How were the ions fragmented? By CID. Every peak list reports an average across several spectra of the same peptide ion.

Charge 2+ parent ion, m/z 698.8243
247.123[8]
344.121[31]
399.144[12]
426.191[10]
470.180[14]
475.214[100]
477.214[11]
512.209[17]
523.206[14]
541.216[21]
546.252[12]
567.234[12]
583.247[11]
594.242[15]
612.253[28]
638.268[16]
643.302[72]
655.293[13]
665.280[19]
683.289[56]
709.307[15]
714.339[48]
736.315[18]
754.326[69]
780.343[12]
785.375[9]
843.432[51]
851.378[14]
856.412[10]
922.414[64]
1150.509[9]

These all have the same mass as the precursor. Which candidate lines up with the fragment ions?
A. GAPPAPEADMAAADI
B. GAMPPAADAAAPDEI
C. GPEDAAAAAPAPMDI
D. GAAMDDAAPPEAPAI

GPEDAAAAAPAPMDI, option C.

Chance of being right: 0.99
Peaks accounted for: y2+ 247.123; y4+ 475.214; y5+ 546.252; y6+ 643.302; y7+ 714.339; y8+ 785.375; y9+ 856.412; b4+ 399.144; b5+ 470.180; b6+ 541.216; b7+ 612.253; b8+ 683.289; b9+ 754.326; b10+ 851.378; b11+ 922.414; b13+ 1150.509; b6-H2O+ 523.206; b7-H2O+ 594.242; b8-H2O+ 665.280; b9-H2O+ 736.315; a8+ 655.293; int. PMD 344.121; int. PAPMD 512.209